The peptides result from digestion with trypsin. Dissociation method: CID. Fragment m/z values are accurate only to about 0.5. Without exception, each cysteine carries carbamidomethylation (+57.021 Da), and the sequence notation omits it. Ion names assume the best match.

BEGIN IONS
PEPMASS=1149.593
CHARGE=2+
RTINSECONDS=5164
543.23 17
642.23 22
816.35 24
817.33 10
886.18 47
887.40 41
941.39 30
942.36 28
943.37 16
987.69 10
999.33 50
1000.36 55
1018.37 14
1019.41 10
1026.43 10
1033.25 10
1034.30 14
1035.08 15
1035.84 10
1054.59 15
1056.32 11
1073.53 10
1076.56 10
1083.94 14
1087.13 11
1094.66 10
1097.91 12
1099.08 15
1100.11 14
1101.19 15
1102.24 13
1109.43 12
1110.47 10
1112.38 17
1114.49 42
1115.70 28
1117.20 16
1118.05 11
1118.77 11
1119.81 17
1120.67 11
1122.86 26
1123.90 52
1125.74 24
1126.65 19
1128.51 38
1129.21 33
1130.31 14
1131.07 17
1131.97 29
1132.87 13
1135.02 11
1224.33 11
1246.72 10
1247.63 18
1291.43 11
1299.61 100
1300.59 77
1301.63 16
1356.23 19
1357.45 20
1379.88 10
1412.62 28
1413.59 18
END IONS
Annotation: 642.23 y6; 941.39 b9; 1300.59 y12; 1301.63 y12 iso1; 1357.45 y13
Suggested sequence: SRDETPALAGTDASRQGPTVLR (low, 60%)
Precursor neutral mass: 2297.171 Da